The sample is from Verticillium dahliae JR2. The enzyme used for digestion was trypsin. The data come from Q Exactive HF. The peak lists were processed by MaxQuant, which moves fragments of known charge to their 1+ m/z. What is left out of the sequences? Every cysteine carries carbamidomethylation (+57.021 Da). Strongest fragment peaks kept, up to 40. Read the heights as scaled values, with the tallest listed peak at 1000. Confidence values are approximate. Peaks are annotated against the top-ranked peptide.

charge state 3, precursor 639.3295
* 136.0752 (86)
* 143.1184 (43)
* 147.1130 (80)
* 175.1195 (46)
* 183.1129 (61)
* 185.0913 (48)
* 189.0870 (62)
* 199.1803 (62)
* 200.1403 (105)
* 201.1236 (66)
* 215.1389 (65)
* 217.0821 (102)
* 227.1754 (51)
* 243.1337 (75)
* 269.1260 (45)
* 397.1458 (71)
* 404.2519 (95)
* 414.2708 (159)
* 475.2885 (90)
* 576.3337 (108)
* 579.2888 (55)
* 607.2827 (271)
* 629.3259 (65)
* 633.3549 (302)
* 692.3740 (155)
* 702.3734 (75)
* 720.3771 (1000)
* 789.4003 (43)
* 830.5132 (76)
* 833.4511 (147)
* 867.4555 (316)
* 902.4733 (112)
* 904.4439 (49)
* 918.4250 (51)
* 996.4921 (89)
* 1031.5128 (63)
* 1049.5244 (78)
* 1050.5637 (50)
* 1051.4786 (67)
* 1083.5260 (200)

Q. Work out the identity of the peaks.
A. 147.1130 (y1+ +K), 404.2519 (y4+ +GSL), 475.2885 (y5+ +A), 576.3337 (y6+ +T), 633.3549 (y7+ +G), 867.4555 (y9+ +FS), 996.4921 (y10+ +E), 1083.5260 (y11+ +S), 397.1458 (b4+), 607.2827 (b6+ +PL), 833.4511 (b8+ +II), 1049.5244 (b10+ +SE), 702.3734 (y8-H2O+), 902.4733 (b9-H2O+), 1031.5128 (b10-H2O+), 579.2888 (a6+), 183.1129 (internal IS-H2O), 189.0870 (internal SE-CO), 199.1803 (internal LI-CO), 201.1236 (internal IS), 217.0821 (internal SE), 227.1754 (internal LI)

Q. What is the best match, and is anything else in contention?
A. DSHGPLIISEFSGTAGSLK
Posterior probability: 99%